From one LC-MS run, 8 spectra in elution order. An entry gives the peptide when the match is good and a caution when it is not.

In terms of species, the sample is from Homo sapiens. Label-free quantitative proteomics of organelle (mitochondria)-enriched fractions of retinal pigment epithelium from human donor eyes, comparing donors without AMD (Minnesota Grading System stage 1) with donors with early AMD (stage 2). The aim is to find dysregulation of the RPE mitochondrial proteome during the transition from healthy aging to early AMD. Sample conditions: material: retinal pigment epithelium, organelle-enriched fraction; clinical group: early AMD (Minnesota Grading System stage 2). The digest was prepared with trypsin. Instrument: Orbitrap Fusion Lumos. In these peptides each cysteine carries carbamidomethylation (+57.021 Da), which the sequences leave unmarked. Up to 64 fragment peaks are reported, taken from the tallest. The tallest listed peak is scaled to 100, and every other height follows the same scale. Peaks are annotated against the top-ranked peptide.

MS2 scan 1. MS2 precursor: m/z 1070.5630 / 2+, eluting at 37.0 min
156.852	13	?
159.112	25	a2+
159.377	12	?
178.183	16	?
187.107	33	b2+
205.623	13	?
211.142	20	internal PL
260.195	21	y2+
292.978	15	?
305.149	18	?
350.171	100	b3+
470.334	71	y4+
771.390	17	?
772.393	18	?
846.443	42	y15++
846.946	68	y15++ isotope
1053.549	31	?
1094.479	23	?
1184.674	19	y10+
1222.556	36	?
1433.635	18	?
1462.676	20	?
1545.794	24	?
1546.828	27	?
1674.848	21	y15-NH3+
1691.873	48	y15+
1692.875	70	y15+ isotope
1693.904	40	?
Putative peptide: SVYVPGN(+0.98)HTHQASYKPLLK, 70%

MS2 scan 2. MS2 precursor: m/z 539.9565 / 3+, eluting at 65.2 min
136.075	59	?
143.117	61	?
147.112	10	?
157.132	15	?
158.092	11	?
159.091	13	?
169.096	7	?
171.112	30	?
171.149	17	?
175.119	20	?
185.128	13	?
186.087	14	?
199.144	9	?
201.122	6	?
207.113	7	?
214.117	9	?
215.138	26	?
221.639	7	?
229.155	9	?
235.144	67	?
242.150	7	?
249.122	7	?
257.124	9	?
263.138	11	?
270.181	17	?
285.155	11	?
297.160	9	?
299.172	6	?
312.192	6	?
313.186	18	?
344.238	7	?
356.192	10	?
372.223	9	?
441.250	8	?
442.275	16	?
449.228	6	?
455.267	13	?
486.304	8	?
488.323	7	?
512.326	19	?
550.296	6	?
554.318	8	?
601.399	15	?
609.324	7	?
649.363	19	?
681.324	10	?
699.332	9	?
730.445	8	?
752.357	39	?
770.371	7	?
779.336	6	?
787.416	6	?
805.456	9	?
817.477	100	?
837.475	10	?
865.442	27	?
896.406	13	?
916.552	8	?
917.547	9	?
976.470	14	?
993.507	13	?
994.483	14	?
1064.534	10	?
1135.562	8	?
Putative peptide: unassigned

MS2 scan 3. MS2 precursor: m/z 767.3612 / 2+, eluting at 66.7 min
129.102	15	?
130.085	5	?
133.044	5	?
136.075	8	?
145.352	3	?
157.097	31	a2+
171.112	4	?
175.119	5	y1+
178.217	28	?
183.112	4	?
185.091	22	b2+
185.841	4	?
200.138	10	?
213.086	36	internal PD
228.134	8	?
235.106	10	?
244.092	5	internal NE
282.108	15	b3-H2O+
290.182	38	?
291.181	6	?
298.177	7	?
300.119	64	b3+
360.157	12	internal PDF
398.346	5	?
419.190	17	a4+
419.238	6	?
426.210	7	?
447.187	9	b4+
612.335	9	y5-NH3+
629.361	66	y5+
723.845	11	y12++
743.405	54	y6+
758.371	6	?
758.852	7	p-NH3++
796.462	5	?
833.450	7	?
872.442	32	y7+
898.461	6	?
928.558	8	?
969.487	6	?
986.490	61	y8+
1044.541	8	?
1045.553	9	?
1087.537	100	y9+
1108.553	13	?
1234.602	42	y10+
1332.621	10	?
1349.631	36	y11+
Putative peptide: SPDFTNENPLE(+14.02)TR, 40% or SPDFTNENPLETR(+14.02), 35%

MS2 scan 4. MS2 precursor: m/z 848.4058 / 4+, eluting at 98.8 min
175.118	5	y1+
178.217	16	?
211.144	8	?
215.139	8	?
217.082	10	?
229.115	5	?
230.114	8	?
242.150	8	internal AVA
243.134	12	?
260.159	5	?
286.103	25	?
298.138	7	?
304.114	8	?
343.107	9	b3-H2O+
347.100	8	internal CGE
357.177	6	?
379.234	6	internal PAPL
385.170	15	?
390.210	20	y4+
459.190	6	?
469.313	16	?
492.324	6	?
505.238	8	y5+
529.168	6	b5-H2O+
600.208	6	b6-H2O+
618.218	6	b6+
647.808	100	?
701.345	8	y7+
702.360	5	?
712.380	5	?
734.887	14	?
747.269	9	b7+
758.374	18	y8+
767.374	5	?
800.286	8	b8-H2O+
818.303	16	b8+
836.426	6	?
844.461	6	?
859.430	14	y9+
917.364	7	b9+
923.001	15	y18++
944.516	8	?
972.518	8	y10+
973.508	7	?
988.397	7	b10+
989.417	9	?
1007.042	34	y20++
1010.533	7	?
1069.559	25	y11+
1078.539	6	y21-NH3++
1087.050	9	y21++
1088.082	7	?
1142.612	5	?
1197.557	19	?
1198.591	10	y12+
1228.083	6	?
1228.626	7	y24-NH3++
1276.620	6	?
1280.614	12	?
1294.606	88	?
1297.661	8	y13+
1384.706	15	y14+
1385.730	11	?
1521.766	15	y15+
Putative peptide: EACGEAEAVATQCPAPLIHSVEPLTGPVDGGTR at M+1, 99%
Molecular formula: C142H229N41O51S2; Residues the ladder does not order: E1-A6, T11-Q12, P14-A15, P16-I18, P27-V28, G30-T32

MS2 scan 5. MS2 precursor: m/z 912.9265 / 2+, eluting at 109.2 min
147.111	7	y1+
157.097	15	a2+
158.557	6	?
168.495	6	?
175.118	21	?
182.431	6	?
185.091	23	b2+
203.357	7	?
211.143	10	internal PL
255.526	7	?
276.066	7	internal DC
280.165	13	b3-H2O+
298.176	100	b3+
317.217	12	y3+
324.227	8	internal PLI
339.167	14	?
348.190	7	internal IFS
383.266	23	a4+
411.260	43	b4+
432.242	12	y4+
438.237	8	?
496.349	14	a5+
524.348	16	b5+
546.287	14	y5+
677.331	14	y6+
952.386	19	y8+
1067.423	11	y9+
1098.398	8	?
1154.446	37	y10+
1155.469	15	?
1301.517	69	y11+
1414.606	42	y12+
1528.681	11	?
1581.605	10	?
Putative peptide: SPLIIFSDCDMNN(+0.98)AVK, 95%
Molecular formula: C78H125N19O27S2; Residues the ladder does not order: S1-P2, C9-D10, A14-V15

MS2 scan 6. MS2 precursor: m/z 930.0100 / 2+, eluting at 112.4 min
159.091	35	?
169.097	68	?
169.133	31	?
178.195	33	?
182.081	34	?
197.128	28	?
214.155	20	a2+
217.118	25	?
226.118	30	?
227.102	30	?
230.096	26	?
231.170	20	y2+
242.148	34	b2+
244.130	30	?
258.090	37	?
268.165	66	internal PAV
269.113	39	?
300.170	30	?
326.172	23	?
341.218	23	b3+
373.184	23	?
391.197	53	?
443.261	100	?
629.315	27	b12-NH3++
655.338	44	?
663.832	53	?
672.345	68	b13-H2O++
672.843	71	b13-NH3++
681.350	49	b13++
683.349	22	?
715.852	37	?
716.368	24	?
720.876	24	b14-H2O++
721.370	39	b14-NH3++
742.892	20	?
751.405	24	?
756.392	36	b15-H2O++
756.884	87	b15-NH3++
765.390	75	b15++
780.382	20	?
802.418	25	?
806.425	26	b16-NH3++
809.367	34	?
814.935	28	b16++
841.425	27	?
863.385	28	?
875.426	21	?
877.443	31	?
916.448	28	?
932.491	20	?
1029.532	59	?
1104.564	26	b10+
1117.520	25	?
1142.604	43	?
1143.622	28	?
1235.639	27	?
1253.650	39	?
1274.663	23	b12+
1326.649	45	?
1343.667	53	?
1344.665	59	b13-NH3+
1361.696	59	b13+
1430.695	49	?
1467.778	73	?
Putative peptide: QLVFHIGHGDLGSPAVLV, 80%

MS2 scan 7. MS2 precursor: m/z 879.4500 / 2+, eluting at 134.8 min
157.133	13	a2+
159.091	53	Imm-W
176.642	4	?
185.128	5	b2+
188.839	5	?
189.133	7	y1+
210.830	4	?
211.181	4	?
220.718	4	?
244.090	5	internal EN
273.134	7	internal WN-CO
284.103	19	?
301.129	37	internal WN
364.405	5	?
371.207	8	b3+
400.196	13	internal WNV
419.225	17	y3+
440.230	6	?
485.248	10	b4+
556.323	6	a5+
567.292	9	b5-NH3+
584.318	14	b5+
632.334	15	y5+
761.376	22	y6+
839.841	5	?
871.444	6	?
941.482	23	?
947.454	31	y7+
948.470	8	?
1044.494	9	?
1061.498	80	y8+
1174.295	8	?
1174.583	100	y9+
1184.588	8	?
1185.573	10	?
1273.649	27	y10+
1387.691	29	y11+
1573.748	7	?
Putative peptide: AIWNVINWENVTER(+14.02), 80% or AIWNVINWENVTE(+14.02)R, 10%

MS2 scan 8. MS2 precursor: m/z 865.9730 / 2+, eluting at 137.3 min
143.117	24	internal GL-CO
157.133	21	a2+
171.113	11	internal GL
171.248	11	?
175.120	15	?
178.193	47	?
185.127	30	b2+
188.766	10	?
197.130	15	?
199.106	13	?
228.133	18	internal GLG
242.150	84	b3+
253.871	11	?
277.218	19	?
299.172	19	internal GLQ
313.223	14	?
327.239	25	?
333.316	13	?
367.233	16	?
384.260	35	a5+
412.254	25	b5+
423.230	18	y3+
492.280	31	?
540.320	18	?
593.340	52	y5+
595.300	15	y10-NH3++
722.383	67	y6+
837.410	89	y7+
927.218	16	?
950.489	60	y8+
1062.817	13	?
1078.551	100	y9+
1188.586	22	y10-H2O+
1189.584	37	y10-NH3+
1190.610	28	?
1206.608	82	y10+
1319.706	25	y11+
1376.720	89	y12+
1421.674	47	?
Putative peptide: LAGLGLQQLDEGLFSR(+14.02), 50% or LAGLGLQQLDE(+14.02)GLFSR, 5%